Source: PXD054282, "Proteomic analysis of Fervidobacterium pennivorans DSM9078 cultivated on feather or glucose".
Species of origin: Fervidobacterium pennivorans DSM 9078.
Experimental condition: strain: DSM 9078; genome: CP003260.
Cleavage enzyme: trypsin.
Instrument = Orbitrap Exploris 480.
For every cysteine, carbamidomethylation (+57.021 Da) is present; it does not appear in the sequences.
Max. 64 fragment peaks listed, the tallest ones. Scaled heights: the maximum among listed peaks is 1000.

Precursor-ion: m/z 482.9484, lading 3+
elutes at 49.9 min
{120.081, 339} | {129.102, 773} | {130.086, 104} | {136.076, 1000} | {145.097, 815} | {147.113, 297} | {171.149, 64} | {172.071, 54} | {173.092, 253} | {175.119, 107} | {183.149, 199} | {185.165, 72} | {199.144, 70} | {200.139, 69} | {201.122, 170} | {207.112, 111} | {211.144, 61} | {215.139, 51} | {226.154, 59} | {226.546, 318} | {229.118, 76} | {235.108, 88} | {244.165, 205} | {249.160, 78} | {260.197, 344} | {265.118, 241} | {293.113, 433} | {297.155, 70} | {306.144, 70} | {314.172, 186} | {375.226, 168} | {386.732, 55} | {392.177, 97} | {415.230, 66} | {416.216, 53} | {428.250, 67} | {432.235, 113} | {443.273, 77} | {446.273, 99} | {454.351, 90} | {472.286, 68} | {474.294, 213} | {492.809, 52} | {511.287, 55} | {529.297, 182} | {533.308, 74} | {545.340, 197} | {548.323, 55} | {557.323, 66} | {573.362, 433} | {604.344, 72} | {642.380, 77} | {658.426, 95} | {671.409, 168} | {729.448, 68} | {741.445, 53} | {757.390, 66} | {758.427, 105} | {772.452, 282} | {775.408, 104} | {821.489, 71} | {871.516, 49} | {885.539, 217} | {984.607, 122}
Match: AKGYIANGVVVDLK (prob. 99%)
Monoisotopic mass: 1445.8242 Da
Error: -0.6 ppm
Intensity explained: 41%
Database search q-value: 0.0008
Source protein: Adenylosuccinate synthetase (purA, H9UDX1)
Protein positions: 63-76
Fragment annotation: 120.081 b(3)-H2O(2+); 129.102 y(1)-H2O; 130.086 y(1)-NH3; 136.076 imm Y; 147.113 y(1); 200.139 b(2); 260.197 y(2); 314.172 int. VVD; 375.226 y(3); 474.294 y(4); 533.308 b(5); 573.362 y(5); 604.344 b(6); 729.448 y(7); 757.390 b(8)-H2O; 775.408 b(8)
Another precursor seems to contribute: TAYEVLTGEKLPK, 3+, precursor 483.60. Ions: 173.092 b(2); 244.165 y(2); 671.409 y(6); 772.452 y(7); 885.539 y(8); 984.607 y(9)